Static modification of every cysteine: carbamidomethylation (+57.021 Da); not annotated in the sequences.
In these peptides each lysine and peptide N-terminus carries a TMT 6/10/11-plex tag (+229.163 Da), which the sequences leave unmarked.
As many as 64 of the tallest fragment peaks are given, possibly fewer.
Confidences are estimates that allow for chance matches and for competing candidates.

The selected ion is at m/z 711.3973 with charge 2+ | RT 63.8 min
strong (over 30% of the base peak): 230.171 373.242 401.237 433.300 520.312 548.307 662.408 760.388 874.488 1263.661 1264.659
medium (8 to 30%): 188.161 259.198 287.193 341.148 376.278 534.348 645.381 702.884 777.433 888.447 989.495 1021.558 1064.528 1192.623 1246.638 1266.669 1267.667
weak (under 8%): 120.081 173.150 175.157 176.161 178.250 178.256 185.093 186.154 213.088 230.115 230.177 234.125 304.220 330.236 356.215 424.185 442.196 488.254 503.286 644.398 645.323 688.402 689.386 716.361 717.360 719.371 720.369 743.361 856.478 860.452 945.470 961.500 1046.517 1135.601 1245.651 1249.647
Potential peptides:
1) GNFPDQTGK, 99%
Molecular formula: C57[13C]8H102N14[15N]2O19
Calculated mass: 1420.7716 Da
Precursor error: +5.9 ppm
Explained intensity: 76%
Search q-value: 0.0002
Observed mass: 1420.780 Da
Marked peaks: 376.278 -> y_1, 433.300 -> y_2, 534.348 -> y_3, 662.408 -> y_4, 777.433 -> y_5, 874.488 -> y_6, 1021.558 -> y_7, 1135.601 -> y_8, 287.193 -> b_1, 401.237 -> b_2, 548.307 -> b_3, 760.388 -> b_5, 888.447 -> b_6, 989.495 -> b_7, 1046.517 -> b_8, 644.398 -> y_4-H2O, 645.381 -> y_4-NH3, 856.478 -> y_6-H2O, 743.361 -> b_5-NH3, 259.198 -> a_1, 373.242 -> a_2, 520.312 -> a_3, 860.452 -> a_6, 961.500 -> a_7, 702.884 -> p-NH3^2+, 185.093 -> int. PD-CO, 213.088 -> int. PD, 230.115 -> int. QT, 341.148 -> int. PDQ, 442.196 -> int. PDQT, 120.081 -> imm F, 230.171 -> tag ion

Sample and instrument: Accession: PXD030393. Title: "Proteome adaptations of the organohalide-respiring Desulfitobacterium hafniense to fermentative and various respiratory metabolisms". Material from Desulfitobacterium hafniense DCB-2 was analysed. The peptides come from proteins digested with trypsin. Instrument: Orbitrap Fusion Lumos (fragmentation by HCD).